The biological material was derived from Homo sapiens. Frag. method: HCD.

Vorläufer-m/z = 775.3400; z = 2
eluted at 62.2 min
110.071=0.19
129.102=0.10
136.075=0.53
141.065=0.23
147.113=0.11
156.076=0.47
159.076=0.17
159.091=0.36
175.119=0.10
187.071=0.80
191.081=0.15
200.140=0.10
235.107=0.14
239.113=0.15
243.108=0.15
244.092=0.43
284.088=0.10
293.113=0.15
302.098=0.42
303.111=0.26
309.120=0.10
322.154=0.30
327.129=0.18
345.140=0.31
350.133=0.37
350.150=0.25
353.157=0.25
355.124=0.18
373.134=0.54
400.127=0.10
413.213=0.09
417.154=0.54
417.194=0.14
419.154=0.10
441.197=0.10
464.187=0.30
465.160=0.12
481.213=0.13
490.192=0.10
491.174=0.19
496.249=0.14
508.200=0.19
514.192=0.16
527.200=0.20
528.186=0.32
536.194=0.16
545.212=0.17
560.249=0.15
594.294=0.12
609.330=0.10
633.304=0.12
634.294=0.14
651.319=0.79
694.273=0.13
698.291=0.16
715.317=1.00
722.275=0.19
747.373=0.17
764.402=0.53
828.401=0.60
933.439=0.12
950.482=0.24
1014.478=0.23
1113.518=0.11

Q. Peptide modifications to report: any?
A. Yes. Modification(s): oxidation on M12.

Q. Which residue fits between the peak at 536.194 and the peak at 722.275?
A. Difference 186.081, in line with tryptophan (W) (residue mass 186.079).

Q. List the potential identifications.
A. ADGEYWLGLQNM[+15.9949]H
Confidence: almost certain

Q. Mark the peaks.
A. y6 at 715.317 | b2 at 187.071 | y6-CH4SO at 651.319 | y7 at 828.401 | b4 at 373.134 | y3 at 417.154 | imm Y at 136.075 | y7-CH4SO at 764.402 | y1 at 156.076 | b3 at 244.092 | int(DGE) at 302.098 | int(GEY) at 350.133 | imm W at 159.091 | y4-NH3 at 528.186 | a4 at 345.140 | int(YW-CO) at 322.154 | y2 at 303.111 | int(YW) at 350.150 | y3-CH4SO at 353.157 | y8-CH4SO at 950.482 | y8 at 1014.478 | y4-H2O at 527.200 | a5 at 508.200 | b6 at 722.275 | imm H at 110.071 | b4-H2O at 355.124 | a2 at 159.076 | y4 at 545.212 | b5 at 536.194 | y6-NH3 at 698.291 | y2-CH4SO at 239.113 | int(EY) at 293.113 | int(QN) at 243.108 | y4-CH4SO at 481.213 | int(DGEY) at 465.160 | y5-CH4SO at 594.294 | y3-NH3 at 400.127 | int(DGE-H2O) at 284.088 | int(GLQN) at 413.213